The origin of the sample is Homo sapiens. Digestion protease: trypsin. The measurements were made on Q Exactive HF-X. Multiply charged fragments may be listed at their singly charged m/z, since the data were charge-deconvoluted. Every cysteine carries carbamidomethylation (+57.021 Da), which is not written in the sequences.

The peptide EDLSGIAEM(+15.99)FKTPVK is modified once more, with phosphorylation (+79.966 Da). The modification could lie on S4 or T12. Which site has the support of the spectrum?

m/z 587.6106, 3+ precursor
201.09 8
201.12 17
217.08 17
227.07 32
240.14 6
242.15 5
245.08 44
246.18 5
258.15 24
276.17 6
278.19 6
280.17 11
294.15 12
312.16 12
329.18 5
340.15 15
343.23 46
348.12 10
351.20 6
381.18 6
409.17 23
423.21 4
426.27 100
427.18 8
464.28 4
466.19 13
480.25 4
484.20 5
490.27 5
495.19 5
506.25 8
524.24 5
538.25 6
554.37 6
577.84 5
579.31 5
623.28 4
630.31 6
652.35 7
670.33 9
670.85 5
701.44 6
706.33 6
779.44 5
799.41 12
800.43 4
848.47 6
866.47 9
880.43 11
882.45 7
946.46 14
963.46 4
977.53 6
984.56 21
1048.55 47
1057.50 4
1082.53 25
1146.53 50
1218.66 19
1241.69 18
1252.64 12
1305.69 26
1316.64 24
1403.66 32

T12 is the site: EDLSGIAEM(+15.99)FKT(+79.97)PVK. Judged by y7 at 946.46, y9 at 1146.53 and y11 at 1316.64, the fit is to T12 and not to S4.

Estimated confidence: near certain, 99%
Ions assigned: internal-AE 201.09, internal-LS 201.12, a2 217.08, b2-H2O 227.07, internal-LSG-H2O 240.14, internal-GIA 242.15, b2 245.08, y2 246.18, internal-LSG 258.15, internal-FK 276.17, internal-SGIA 329.18, b3-H2O 340.15, y3 343.23, internal-AEM(+15.99) 348.12, y4-H3PO4 426.27, b4-H2O 427.18, b5-H2O 484.20, internal-AEM(+15.99)F 495.19, y4-H2O 506.25, y4 524.24, y8++ 538.25, y5-H3PO4 554.37, y10++ 630.31, y5 652.35, y6-H3PO4 701.44, y6 799.41, y7-H3PO4 848.47, y7-CH4SO 882.45, y7 946.46, y8-H3PO4 977.53, y9-H3PO4 1048.55, y8-H2O 1057.50, y9-CH4SO 1082.53, y9 1146.53, y11-H3PO4 1218.66, y11-CH4SO 1252.64, y12-H3PO4 1305.69, y11 1316.64, y12 1403.66